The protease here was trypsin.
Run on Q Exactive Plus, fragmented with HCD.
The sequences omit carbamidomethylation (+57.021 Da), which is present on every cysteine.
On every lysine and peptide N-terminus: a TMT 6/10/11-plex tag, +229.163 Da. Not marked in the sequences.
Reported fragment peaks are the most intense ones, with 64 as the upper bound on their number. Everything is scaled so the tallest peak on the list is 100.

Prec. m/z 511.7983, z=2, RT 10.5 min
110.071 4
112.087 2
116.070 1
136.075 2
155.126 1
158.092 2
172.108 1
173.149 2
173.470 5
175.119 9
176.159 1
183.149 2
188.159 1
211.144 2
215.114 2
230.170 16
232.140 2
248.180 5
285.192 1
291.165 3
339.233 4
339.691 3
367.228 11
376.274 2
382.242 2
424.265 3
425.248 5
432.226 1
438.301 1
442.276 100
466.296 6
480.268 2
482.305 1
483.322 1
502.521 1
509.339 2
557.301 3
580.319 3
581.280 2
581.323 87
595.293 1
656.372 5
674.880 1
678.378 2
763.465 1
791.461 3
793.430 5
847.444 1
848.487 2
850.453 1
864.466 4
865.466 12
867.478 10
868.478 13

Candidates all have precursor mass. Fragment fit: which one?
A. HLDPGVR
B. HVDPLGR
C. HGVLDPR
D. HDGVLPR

Best fit: B
b and y ions matched in the spectrum: 4 for A, 12 for B, 4 for C and 4 for D.

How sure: firm, 99%
Interpreted peaks: 110.071 H immonium; 112.087 R-NH3 immonium; 158.092 y1-NH3; 175.119 y1; 183.149 PL-CO internal; 211.144 PL internal; 215.114 y2-NH3; 230.170 cleaved tag; 232.140 y2; 339.233 a1; 339.691 b4++; 367.228 b1; 424.265 y4-H2O; 425.248 y4-NH3; 438.301 a2; 442.276 y4; 466.296 b2; 557.301 y5; 581.323 b3; 656.372 y6; 678.378 b4; 763.465 a5; 791.461 b5; 848.487 b6